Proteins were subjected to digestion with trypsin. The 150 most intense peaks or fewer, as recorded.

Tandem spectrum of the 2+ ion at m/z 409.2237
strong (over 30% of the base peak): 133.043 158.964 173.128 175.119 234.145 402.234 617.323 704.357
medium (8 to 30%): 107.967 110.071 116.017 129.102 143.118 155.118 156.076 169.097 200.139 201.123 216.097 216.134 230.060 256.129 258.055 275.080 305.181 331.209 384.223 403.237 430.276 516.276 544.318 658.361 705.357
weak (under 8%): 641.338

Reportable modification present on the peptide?
Nope.

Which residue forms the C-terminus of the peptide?
Lysine (K)

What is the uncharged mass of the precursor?
Take the m/z, subtract 1.00728, multiply what remains by 2, and you get 816.433 Da.

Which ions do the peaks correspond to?
* 234.15 = y2
* 305.18 = y3
* 402.23 = y4
* 516.28 = y5
* 617.32 = y6
* 704.36 = y7
* 201.12 = b2
* 129.10 = y1-H2O
* 216.13 = y2-H2O
* 384.22 = y4-H2O
* 173.13 = a2
* 256.13 = internal-PAS
* 403.24 = y4 iso1
* 705.36 = y7 iso1

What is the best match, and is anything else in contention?
LSTNPASK (confident)

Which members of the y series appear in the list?
y2, y3, y4, y5, y6 and y7.

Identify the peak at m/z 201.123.
What appears at m/z 201.123 is b2, namely the first 2 residues (LS), charge 1+.

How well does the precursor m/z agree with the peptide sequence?
Computed m/z 409.2243, giving -1.6 ppm error.

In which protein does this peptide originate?
Amino acid transporter heavy chain SLC3A1 (Slc3a1, Q64319), residues 620 to 627.